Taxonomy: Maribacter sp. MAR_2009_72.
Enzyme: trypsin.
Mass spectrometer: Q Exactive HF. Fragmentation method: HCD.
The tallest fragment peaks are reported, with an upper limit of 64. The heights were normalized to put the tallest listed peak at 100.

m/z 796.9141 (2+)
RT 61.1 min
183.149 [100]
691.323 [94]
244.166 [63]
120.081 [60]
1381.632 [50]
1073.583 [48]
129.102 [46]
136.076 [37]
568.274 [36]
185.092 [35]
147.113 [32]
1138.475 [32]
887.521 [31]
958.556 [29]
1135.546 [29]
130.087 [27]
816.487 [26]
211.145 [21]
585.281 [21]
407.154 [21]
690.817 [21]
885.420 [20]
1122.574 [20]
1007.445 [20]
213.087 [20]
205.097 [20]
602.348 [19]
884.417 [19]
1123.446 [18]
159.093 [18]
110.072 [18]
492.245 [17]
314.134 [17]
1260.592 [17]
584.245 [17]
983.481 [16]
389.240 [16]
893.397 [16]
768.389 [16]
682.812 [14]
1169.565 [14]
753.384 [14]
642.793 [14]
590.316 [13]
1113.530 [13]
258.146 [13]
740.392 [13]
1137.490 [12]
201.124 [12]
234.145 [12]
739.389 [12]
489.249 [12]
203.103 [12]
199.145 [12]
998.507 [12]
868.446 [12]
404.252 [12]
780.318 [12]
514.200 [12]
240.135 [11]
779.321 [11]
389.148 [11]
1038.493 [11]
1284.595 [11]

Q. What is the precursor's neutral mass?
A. The calculation (m/z − 1.00728) × 2 returns 1591.814 Da.

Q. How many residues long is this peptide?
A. Its length is 15 residues.

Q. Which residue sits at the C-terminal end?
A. Lysine, i.e. K.

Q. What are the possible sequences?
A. FGSDLDAATLNVIEK
Confidence in the match: 99%

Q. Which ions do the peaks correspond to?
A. 120.081 [imm. F]; 129.102 [y1-H2O]; 130.087 [y1-NH3]; 147.113 [y1]; 205.097 [b2]; 258.146 [y2-H2O]; 389.148 [b4-H2O]; 389.240 [y3]; 407.154 [b4]; 602.348 [y5]; 816.487 [y7]; 887.521 [y8]; 958.556 [y9]; 1073.583 [y10]

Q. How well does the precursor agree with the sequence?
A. The deviation from the calculated m/z of 796.9120 is +2.7 ppm.

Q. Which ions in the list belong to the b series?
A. b2 and b4.

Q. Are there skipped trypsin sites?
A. No missed sites.

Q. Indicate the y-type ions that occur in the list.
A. y1, y3, y5, y7, y8, y9 and y10.